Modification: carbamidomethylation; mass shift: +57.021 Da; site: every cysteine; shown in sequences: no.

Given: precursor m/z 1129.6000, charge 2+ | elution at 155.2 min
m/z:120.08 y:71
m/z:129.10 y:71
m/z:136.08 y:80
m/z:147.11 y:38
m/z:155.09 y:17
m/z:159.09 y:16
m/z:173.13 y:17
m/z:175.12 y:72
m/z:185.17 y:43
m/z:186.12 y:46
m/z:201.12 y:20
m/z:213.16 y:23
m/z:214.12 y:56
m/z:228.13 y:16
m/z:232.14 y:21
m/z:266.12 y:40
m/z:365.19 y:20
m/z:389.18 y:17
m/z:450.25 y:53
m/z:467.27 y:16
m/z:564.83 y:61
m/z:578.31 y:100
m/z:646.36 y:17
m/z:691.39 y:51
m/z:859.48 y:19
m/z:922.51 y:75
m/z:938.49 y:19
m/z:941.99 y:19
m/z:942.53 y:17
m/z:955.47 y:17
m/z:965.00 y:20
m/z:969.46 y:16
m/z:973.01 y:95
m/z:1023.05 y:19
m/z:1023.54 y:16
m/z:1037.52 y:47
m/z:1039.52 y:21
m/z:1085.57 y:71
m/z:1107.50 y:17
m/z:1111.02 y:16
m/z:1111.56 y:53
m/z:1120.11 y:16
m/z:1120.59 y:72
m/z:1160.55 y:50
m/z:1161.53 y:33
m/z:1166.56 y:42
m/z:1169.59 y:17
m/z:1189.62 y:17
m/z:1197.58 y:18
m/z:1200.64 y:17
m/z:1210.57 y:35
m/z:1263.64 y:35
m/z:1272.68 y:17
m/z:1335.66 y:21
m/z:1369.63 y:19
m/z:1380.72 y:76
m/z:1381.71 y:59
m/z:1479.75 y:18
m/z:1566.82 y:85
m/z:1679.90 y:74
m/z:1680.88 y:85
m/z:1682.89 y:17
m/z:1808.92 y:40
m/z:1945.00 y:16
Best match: NVVHQLSVTLEDLYNGATRK with an M+1 precursor
Conf.: 90%
Alternative assignments: -
Mods: none; Elemental formula: C98H161N29O32; Monoisotopic mass: 2256.1862 Da; Share of listed intensity explained: 51%; Measured neutral mass: 2257.185 Da (M+1 peak); Order not fixed by the main ion series: N1-V2, T9-L10, L13-Y14, N15-R19
Fragment matches:
m/z:120.08 y:71 id:?
m/z:129.10 y:71 id:y1-H2O
m/z:136.08 y:80 id:imm Y
m/z:147.11 y:38 id:y1
m/z:155.09 y:17 id:?
m/z:159.09 y:16 id:?
m/z:173.13 y:17 id:int. LS-CO
m/z:175.12 y:72 id:?
m/z:185.17 y:43 id:?
m/z:186.12 y:46 id:a2
m/z:201.12 y:20 id:int. LS
m/z:213.16 y:23 id:?
m/z:214.12 y:56 id:b2
m/z:228.13 y:16 id:?
m/z:232.14 y:21 id:?
m/z:266.12 y:40 id:int. HQ
m/z:365.19 y:20 id:int. VHQ
m/z:389.18 y:17 id:?
m/z:450.25 y:53 id:b4
m/z:467.27 y:16 id:?
m/z:564.83 y:61 id:?
m/z:578.31 y:100 id:b5
m/z:646.36 y:17 id:y6
m/z:691.39 y:51 id:b6
m/z:859.48 y:19 id:b8-H2O
m/z:922.51 y:75 id:y8
m/z:938.49 y:19 id:?
m/z:941.99 y:19 id:?
m/z:942.53 y:17 id:?
m/z:955.47 y:17 id:?
m/z:965.00 y:20 id:?
m/z:969.46 y:16 id:?
m/z:973.01 y:95 id:y17++
m/z:1023.05 y:19 id:?
m/z:1023.54 y:16 id:?
m/z:1037.52 y:47 id:y9
m/z:1039.52 y:21 id:?
m/z:1085.57 y:71 id:?
m/z:1107.50 y:17 id:?
m/z:1111.02 y:16 id:?
m/z:1111.56 y:53 id:?
m/z:1120.11 y:16 id:parent-H2O++
m/z:1120.59 y:72 id:parent-NH3++
m/z:1160.55 y:50 id:?
m/z:1161.53 y:33 id:?
m/z:1166.56 y:42 id:y10
m/z:1169.59 y:17 id:?
m/z:1189.62 y:17 id:?
m/z:1197.58 y:18 id:?
m/z:1200.64 y:17 id:?
m/z:1210.57 y:35 id:?
m/z:1263.64 y:35 id:?
m/z:1272.68 y:17 id:?
m/z:1335.66 y:21 id:?
m/z:1369.63 y:19 id:?
m/z:1380.72 y:76 id:y12
m/z:1381.71 y:59 id:?
m/z:1479.75 y:18 id:y13
m/z:1566.82 y:85 id:y14
m/z:1679.90 y:74 id:y15
m/z:1680.88 y:85 id:?
m/z:1682.89 y:17 id:?
m/z:1808.92 y:40 id:?
m/z:1945.00 y:16 id:y17

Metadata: The origin of the sample is Homo sapiens. Conditions of this sample: run type: fraction series; strain: HEK293; material: cells; dose: 250 µg peptide; fraction: 05. Proteins were subjected to digestion with trypsin. The data were collected using HCD fragmentation.